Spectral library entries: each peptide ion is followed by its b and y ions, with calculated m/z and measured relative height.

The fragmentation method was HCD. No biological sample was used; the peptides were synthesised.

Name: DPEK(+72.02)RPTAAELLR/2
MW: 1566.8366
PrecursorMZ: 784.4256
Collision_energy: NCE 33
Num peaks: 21
175.1190 6 y1
213.0870 1 b2
288.2030 1 y2
342.1296 1 b3
401.2871 2 y3
513.8063 1 y9(2+)
519.7643 1 b9(2+)
542.2457 1 b4
584.2856 1 b10(2+)
601.3668 1 y5
613.8644 12 y10(2+)
640.8277 1 b11(2+)
678.3857 1 y11(2+)
697.3698 1 b12(2+)
698.3468 1 b5
726.9121 100 y12(2+)
870.5043 6 y8
1038.5215 1 b9
1167.5641 2 b10
1280.6481 1 b11
1393.7322 1 b12

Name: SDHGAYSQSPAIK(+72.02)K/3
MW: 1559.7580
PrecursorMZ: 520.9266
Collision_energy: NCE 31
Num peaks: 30
147.1128 41 y1
203.0663 4 b2
314.7050 52 y5(2+)
316.1272 2 b6(2+)
340.1252 14 b3
347.2289 52 y2
358.2211 14 y6(2+)
359.6432 4 b7(2+)
397.1466 6 b4
422.2504 11 y7(2+)
423.6725 2 b8(2+)
460.3130 25 y3
465.7664 2 y8(2+)
467.1885 6 b9(2+)
468.1837 29 b5
515.7148 1 b10(2+)
531.3501 31 y4
547.2980 1 y9(2+)
551.2334 1 b11(2+)
611.3273 3 y11(2+)
628.4028 100 y5
631.2471 44 b6
707.8335 2 b13(2+)
715.4349 27 y6
718.2791 12 b7
843.4935 1 y7
846.3376 15 b8
930.5255 1 y8
933.3697 10 b9
1101.4596 1 b11

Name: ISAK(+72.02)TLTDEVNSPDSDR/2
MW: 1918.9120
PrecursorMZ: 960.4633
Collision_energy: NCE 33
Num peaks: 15
175.1190 38 y1
201.1234 12 b2
272.1605 13 b3
377.1779 32 y3
472.2766 9 b4
589.2576 39 y5
676.2897 22 y6
790.3326 38 y7
889.4010 23 y8
1018.4436 45 y9
1133.4706 43 y10
1234.5182 100 y11
1331.6689 7 b12
1347.6023 54 y12
1448.6499 79 y13

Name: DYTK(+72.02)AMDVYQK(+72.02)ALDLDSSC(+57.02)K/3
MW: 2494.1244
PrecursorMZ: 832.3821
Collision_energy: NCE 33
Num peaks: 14
147.1128 43 y1
279.0975 86 b2
298.6208 11 y5(2+)
380.1452 25 b3
580.2524 35 b9(2+)
580.2613 35 b4
651.2985 100 b5
709.3185 33 y6
782.3389 33 b6
897.3658 58 b7
996.4343 80 b8
1008.4666 14 y9
1159.4976 16 b9
1287.5562 16 b10

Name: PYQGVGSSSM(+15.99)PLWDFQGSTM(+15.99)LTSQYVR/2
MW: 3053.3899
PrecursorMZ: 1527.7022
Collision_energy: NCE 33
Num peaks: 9
175.1190 51 y1
261.1234 55 b2
274.1874 30 y2
389.1819 100 b3
437.2507 45 y3
446.2034 76 b4
652.3413 63 y5
753.3890 74 y6
1258.6096 30 y11

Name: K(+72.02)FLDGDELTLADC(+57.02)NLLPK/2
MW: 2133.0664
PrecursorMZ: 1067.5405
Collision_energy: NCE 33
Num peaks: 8
147.1128 37 y1
244.1656 100 y2
348.1918 63 b2
357.2496 19 y3
461.2758 40 b3
576.3028 15 b4
877.3938 6 b7
1390.6737 8 b12